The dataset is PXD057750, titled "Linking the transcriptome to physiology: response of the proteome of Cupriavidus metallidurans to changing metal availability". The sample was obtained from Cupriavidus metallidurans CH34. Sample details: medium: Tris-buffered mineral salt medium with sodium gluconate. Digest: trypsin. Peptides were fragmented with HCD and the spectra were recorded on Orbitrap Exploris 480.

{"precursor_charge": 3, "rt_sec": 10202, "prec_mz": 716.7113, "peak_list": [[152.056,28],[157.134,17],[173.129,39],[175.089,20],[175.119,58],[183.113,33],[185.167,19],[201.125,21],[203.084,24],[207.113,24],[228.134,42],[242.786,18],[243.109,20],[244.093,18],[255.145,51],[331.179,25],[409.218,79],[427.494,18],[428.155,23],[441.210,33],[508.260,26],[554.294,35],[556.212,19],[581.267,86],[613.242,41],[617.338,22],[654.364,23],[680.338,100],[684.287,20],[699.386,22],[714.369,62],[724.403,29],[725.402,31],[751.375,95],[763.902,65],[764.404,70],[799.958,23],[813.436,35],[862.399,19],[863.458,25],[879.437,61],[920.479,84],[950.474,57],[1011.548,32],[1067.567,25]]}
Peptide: MAGVLNLIDASLAQAVGDAYR
Probability: 90%
Modifications: none
Chemical formula: C93H154N26O30S
Share of listed intensity explained: 41%
Protein's organism: Cupriavidus metallidurans
Observed mass: 2147.112 Da
Peaks accounted for:
- y6, 680.338
- y7, 751.375
- y5, 581.267
- y3, 409.218
- y8, 879.437
- y1, 175.119
- y9, 950.474
- internal AGV, 228.134
- b11-H2O, 1067.567
- b2, 203.084
- b7, 699.386
- a2, 175.089
- y8-NH3, 862.399
- internal GDA, 244.093